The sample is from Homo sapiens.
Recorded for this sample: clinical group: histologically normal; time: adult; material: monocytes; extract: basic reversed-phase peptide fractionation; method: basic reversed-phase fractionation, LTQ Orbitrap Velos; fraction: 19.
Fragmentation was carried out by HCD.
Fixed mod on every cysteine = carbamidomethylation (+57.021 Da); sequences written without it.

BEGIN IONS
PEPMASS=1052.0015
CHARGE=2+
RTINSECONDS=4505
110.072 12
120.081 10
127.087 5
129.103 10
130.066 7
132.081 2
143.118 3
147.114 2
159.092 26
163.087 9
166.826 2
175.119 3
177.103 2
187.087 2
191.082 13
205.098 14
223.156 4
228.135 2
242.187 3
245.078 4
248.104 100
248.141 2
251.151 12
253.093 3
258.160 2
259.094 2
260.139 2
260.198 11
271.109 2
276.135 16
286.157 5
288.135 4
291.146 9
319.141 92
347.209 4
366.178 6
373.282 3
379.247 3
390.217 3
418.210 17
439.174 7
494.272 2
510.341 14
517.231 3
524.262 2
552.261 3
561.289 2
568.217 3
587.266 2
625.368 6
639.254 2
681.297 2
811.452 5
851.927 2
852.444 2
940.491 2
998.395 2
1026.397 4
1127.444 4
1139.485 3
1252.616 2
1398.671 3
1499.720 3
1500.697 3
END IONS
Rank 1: [Carbamyl]-FGAVWTGDNTAEWDHLKI
Est. probability: 0.99
Error: +1.3 ppm
Matched intensity: 78%
Backbone bonds with an ion: 12 of 17
Source protein: Neutral alpha-glucosidase AB (GANAB, Q14697)
Taxon: Homo sapiens
Measured neutral mass: 2101.988 Da
Order not shown by the fragments: G7-A11, K17-I18
Annotation:
Imm-H	110.072
Imm-F	120.081
Imm-W	159.092
a1+	163.087
b1+	191.082
internal HL-CO	223.156
internal GAV	228.135
y2-H2O+	242.187
b2+	248.104
internal HL	251.151
internal DH	253.093
internal VW-CO	258.160
internal WT-CO	260.139
y2+	260.198
internal VW	286.157
internal WT	288.135
a3+	291.146
b3+	319.141
internal DHL	366.178
y3+	373.282
internal HLK	379.247
a4+	390.217
b4+	418.210
internal WDH	439.174
internal DHLK	494.272
y4+	510.341
internal WDHL	552.261
internal EWDH	568.217
y5+	625.368
y6+	811.452
y7+	940.491
y12+	1398.671
y13+	1499.720